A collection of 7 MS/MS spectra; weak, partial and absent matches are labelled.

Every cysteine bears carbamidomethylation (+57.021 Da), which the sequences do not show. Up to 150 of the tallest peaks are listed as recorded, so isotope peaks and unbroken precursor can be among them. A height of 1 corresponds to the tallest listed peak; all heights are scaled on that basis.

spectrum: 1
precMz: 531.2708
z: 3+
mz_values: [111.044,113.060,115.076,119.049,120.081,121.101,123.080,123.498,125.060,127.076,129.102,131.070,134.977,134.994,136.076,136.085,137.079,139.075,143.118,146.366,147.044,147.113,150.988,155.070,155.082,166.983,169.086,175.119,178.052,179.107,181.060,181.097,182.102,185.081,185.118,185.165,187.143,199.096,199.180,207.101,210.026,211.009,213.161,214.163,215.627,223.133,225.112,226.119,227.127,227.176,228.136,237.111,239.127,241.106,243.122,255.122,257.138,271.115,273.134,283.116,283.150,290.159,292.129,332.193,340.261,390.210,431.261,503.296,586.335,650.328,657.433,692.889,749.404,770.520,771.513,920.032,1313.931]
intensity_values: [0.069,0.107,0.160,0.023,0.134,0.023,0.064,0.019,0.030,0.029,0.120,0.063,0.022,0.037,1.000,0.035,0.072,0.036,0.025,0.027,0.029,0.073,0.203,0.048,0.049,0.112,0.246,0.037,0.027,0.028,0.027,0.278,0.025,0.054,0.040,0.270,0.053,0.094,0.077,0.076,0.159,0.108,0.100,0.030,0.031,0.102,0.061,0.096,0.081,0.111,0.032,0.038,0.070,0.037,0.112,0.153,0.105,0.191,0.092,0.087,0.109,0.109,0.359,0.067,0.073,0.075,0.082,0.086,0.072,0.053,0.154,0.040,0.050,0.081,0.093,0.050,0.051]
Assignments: a2 (185.165) | b2 (213.161) | y4 (503.296) | y3 (390.210) | y5-CH4SO (586.335) | y5 (650.328) | y6 (749.404) | y1 (175.119) | b2 isotope (214.163)
Best hit: IVESGDELVM(+15.99)ISQR [highly likely]

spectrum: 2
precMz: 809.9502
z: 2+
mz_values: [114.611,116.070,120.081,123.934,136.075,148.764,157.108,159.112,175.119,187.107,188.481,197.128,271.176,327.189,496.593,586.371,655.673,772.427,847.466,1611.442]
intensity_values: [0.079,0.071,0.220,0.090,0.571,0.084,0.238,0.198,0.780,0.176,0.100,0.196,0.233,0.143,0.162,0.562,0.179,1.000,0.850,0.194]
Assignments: y7 (772.427) | b7 (847.466) | y1 (175.119) | Imm-Y (136.075) | y5 (586.371) | y1-H2O (157.108) | y2-NH3 (271.176)
Best hit: RVTYVIDGEGQIIR [about even]

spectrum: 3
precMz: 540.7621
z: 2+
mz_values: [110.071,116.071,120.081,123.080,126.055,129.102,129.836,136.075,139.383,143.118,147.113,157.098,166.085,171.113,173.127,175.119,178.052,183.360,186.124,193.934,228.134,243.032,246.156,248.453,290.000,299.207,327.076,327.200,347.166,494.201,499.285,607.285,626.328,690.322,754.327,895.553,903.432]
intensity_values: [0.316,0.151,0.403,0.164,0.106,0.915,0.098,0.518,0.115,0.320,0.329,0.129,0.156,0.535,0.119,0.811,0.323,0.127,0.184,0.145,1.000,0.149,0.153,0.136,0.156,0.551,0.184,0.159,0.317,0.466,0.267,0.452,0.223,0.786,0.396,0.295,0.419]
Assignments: b3 (228.134) | y1 (175.119) | y6-CH4SO (690.322) | a4 (299.207) | b2 (171.113) | y4 (494.201) | y5 (607.285) | y9-CH4SO (903.432) | y6 (754.327) | a2 (143.118) | y3 (347.166) | b4 (327.200)
Best hit: LGGVM(+15.99)IM(+15.99)GDR [almost certain]

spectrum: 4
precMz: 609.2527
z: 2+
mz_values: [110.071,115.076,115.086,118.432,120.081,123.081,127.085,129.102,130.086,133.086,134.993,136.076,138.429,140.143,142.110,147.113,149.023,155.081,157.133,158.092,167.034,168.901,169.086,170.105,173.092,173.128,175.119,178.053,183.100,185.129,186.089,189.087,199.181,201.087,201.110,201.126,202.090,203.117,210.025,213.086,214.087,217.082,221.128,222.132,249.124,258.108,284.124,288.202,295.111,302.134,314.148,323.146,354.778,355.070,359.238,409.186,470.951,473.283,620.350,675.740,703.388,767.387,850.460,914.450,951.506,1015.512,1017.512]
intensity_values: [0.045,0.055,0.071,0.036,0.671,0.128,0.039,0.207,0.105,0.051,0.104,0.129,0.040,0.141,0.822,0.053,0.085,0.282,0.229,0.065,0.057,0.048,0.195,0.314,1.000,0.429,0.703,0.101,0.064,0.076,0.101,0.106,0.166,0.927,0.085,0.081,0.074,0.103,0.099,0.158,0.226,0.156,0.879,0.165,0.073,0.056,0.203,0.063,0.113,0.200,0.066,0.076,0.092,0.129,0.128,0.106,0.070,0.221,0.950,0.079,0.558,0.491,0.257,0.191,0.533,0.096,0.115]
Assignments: none
Best hit: no peptide assigned

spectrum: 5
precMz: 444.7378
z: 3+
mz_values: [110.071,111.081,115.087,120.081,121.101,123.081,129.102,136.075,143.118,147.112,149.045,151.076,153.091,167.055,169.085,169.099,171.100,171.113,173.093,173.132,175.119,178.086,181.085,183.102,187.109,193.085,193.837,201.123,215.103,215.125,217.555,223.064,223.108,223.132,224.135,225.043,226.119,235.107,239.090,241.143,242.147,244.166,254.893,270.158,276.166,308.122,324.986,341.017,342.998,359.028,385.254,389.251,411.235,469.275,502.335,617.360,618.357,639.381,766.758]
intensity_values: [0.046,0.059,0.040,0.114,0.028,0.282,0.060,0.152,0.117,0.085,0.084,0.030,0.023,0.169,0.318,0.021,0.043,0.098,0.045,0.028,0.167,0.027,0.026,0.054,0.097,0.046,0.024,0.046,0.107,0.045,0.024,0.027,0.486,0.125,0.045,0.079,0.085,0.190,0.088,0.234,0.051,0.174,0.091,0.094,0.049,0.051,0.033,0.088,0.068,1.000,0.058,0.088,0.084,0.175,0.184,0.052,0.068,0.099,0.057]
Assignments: none
Best hit: not identified

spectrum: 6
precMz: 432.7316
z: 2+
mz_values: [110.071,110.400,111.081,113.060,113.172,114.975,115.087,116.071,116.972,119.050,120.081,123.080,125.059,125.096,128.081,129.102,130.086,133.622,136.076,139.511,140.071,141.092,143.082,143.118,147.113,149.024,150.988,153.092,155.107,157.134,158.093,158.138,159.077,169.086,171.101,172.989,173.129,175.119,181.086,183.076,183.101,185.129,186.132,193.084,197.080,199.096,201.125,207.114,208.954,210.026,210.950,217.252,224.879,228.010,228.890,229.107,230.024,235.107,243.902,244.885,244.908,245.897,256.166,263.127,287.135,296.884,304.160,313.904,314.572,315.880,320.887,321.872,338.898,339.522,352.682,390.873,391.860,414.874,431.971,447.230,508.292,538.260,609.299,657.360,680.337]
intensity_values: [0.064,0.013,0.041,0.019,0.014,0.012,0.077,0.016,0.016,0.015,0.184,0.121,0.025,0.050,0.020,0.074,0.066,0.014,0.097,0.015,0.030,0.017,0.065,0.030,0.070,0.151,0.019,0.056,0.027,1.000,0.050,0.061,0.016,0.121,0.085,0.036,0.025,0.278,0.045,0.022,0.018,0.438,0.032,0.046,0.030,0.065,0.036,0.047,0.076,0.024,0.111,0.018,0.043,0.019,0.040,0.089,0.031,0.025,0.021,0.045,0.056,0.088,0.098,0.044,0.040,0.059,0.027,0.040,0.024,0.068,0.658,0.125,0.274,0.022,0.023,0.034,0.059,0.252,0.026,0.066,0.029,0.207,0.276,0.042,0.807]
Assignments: a2 (157.134) | y6 (680.337) | b2 (185.129) | y1 (175.119) | y5 (609.299) | y4 (538.260) | Imm-F (120.081) | b3 (256.166) | AA-CO internal (115.087) | AA internal (143.082) | a2 isotope (158.138) | y1-NH3 (158.093) | SF-CO internal (207.114) | y2-NH3 (287.135) | b2 isotope (186.132) | y2 (304.160) | SF internal (235.107) | AS internal (159.077)
Best hit: ALAASFER [more likely than not]

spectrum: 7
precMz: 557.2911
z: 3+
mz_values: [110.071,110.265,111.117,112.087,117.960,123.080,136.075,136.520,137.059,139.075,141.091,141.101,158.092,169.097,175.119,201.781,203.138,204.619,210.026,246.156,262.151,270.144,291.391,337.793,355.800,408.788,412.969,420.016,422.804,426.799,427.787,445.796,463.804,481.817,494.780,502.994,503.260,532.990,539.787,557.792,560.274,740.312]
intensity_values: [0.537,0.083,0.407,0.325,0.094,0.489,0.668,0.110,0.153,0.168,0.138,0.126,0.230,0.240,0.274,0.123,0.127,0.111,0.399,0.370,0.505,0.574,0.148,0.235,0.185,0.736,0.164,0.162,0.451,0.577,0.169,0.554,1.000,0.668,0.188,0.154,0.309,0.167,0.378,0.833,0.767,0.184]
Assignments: none
Best hit: unknown

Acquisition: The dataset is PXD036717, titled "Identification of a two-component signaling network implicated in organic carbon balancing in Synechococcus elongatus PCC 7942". Sample source (organism): Synechococcus elongatus PCC 7942 = FACHB-805. For digestion, trypsin was used. Note that the instrument was Q Exactive. Fragment m/z values are singly charged equivalents where a charge could be assigned, and as recorded otherwise.